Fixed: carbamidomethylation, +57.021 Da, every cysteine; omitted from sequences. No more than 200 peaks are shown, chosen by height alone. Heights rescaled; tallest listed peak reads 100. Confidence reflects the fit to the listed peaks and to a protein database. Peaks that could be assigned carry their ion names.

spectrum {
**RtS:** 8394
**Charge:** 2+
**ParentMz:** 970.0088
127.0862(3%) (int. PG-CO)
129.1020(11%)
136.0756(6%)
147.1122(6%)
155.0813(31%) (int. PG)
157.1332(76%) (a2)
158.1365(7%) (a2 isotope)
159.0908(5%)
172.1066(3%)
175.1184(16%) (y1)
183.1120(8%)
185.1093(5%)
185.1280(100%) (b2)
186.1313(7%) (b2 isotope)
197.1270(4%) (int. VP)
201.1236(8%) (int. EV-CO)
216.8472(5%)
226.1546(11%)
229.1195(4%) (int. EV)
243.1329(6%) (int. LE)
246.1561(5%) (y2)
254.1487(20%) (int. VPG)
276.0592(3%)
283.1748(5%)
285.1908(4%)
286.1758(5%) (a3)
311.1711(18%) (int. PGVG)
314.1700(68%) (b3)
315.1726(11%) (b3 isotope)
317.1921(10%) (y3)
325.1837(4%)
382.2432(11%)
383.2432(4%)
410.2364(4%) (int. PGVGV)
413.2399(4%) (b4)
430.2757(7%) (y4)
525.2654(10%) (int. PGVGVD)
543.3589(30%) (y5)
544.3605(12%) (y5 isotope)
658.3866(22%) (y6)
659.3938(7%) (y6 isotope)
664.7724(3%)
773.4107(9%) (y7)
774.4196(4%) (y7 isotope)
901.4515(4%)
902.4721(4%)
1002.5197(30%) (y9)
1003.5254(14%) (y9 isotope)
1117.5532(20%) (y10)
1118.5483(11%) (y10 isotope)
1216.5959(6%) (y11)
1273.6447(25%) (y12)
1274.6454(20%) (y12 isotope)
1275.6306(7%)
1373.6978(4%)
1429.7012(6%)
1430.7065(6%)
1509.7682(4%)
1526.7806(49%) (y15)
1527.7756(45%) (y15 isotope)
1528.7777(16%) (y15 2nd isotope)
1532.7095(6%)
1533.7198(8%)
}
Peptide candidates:
  ALEVPGVGVDTQDDLIAAR [99%]
Mods: none; Molecular formula: C83H139N23O30; Explained intensity: 84%; From protein: 3-deoxy-manno-octulosonate cytidylyltransferase (kdsB, B4ET34); Taxon: Proteus mirabilis; Residues the ladder does not order: A1-L2, P5-V7, T11-Q12

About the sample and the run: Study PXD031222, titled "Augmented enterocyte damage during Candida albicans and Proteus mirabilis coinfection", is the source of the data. The study's record names Candida albicans and Proteus mirabilis HI4320. Conditions of this sample: strain: HI4320; medium: KBM cell culture medium; treatment: none (unconditioned medium); time: 5 h. Proteolytic enzyme: trypsin. Data acquired on Q Exactive HF.